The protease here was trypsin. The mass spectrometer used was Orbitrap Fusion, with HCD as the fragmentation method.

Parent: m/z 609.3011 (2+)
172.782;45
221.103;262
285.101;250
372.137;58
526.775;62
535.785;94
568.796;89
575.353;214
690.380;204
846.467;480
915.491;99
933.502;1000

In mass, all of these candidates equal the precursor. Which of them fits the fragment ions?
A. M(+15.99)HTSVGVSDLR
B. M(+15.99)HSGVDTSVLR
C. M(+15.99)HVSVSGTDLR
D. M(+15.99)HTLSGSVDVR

Option B.

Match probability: 98%
Interpreted peaks:
575.353,y5
690.380,y6
846.467,y8
933.502,y9
535.785,y10(2+)
285.101,b2
372.137,b3
915.491,y9-H2O
526.775,y10-H2O(2+)
221.103,b2-CH4SO